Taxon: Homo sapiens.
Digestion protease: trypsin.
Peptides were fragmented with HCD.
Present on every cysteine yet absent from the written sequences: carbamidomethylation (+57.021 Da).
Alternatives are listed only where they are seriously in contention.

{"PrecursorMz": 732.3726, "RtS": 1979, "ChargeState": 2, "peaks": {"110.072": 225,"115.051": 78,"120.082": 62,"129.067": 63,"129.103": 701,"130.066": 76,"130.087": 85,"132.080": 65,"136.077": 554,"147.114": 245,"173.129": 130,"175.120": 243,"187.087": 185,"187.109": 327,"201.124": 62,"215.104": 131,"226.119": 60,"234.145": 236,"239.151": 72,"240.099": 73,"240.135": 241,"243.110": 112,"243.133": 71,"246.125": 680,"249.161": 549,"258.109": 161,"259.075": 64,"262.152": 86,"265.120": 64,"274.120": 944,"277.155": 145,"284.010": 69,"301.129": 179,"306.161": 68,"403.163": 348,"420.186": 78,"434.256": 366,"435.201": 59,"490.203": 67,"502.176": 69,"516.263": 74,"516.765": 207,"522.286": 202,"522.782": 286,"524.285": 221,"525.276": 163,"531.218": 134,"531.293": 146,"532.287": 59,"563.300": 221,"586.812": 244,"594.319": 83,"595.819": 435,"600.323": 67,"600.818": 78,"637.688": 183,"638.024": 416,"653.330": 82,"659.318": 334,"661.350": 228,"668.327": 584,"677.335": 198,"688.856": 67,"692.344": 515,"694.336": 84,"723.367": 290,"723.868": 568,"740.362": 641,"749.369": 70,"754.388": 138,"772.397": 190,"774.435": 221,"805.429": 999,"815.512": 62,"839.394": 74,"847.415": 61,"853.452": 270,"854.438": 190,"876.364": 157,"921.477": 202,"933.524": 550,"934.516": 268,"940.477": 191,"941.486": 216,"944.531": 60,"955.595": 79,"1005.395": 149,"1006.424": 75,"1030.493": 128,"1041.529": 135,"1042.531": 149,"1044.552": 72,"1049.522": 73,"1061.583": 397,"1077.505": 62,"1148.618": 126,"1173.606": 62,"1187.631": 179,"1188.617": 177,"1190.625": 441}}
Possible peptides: {"SWEQKLEEMRK": "very strong"}
Elemental formula: C63H102N18O20S | Calculated mass: 1462.7238 Da | Precursor mass error: +4.6 ppm | Taxon: Homo sapiens
Interpreted peaks: 129.103 (y1-H2O); 130.087 (y1-NH3); 147.114 (y1); 240.099 (EQ-H2O internal); 243.133 (LE internal); 246.125 (a2); 258.109 (EQ internal); 274.120 (b2); 403.163 (b3); 434.256 (y3); 522.286 (y8-H2O++); 522.782 (y8-NH3++); 531.218 (b4); 531.293 (y8++); 563.300 (y4); 586.812 (y9-H2O++); 595.819 (y9++); 659.318 (b5); 688.856 (y10++); 692.344 (y5); 723.367 (p-H2O++); 754.388 (b6-H2O); 772.397 (b6); 805.429 (y6); 933.524 (y7); 1030.493 (b8); 1044.552 (y8-NH3); 1061.583 (y8); 1173.606 (y9-NH3); 1190.625 (y9)